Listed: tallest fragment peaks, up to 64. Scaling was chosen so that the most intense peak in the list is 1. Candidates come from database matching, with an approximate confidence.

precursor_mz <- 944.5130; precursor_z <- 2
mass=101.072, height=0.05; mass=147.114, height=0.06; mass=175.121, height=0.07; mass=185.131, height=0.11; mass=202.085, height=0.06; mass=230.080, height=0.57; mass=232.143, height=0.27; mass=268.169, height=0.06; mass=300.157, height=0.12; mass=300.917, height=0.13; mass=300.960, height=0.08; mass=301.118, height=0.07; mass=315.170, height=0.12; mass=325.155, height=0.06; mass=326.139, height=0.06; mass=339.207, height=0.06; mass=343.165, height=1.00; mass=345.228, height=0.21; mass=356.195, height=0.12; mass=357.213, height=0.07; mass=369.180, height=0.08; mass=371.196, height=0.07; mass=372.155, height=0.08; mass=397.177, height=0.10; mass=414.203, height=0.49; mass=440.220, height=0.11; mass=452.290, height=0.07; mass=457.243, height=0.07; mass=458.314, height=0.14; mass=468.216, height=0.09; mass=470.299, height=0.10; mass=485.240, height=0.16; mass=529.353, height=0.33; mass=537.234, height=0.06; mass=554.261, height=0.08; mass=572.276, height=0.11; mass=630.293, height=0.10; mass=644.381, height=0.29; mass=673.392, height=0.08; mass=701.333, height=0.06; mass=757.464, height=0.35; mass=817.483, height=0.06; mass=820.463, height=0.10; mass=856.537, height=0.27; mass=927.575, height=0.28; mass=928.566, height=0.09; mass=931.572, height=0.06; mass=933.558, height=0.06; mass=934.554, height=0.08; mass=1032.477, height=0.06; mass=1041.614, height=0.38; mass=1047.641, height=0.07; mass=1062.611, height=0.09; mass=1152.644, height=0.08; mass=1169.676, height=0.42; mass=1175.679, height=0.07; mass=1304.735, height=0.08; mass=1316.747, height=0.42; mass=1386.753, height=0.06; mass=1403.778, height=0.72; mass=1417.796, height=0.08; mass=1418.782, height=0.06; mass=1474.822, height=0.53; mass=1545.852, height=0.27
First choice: NDLAASFQNAVIDALLGR, probability 0.99
Modifications: none
Chemical formula: C82H134N24O27
Bonds covered: 16 of 17
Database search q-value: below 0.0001
Observed mass: 1887.011 Da
Residues whose order the peaks leave open: N1-D2
Peaks accounted for: 101.072 imm Q | 175.121 y1 | 202.085 a2 | 230.080 b2 | 232.143 y2 | 300.157 internal DLA | 315.170 a3 | 325.155 b3-H2O | 326.139 b3-NH3 | 343.165 b3 | 345.228 y3 | 371.196 internal DLAA | 397.177 b4-NH3 | 414.203 b4 | 457.243 a5 | 458.314 y4 | 468.216 b5-NH3 | 485.240 b5 | 529.353 y5 | 554.261 b6-H2O | 572.276 b6 | 644.381 y6 | 701.333 b7-H2O | 757.464 y7 | 856.537 y8 | 927.575 y9 | 1032.477 b10 | 1041.614 y10 | 1152.644 y11-NH3 | 1169.676 y11 | 1316.747 y12 | 1386.753 y13-NH3 | 1403.778 y13 | 1474.822 y14 | 1545.852 y15
Looks chimeric with: LALTALQEILFGELVQK (2+, m/z 943.57): 147.114 y1 | 185.131 b2 | 470.299 b5 | 673.392 y6 | 820.463 y7 | 1175.679 y10

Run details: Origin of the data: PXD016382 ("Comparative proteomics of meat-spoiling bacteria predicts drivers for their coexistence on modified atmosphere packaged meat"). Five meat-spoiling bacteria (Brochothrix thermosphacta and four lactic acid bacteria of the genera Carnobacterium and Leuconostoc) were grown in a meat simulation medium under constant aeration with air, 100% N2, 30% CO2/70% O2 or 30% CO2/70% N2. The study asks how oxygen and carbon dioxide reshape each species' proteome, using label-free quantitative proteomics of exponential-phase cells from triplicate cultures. Recorded for this sample: material: bacterial cells; medium: meat simulation medium; time: exponential growth phase. The protein sample was treated with trypsin for digestion. Mass spectrometer Q Exactive HF-X, fragmentation HCD.